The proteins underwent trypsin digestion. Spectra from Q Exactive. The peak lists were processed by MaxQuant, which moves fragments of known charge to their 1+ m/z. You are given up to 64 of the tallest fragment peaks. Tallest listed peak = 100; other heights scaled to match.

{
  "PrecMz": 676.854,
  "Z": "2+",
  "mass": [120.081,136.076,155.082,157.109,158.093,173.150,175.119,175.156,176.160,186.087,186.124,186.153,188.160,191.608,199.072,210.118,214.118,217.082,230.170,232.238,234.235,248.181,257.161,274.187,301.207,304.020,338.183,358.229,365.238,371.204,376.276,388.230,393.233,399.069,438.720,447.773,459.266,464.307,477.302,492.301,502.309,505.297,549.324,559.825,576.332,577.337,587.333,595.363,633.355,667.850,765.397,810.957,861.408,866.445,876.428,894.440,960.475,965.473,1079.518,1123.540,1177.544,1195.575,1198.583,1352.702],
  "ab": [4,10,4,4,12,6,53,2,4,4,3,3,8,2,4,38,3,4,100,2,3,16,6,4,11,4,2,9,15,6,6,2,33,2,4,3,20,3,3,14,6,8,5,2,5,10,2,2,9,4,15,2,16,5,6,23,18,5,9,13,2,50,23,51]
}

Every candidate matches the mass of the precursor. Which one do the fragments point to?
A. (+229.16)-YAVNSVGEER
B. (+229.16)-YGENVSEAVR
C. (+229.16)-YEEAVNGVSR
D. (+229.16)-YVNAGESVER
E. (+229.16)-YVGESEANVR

The peptide is (+229.16)-YVGESEANVR (E). Matched b and y fragment ions: 3 for A, 5 for B, 3 for C, 5 for D and 13 for E.

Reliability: 0.99
Annotation:
m/z 230.17: whole tag
m/z 175.12: y1
m/z 1352.70: parent
m/z 393.23: b1
m/z 894.44: b6
m/z 459.27: y4
m/z 960.48: y9
m/z 861.41: y8
m/z 365.24: a1
m/z 765.40: b5
m/z 492.30: b2
m/z 158.09: y1-NH3
m/z 136.08: immonium Y
m/z 1079.52: b8
m/z 371.20: y3-NH3
m/z 257.16: y2-NH3
m/z 876.43: b6-H2O
m/z 965.47: b7
m/z 549.32: b3
m/z 866.45: a6
m/z 157.11: y1-H2O
m/z 274.19: y2
m/z 667.85: parent-H2O 2+
m/z 464.31: a2
m/z 388.23: y3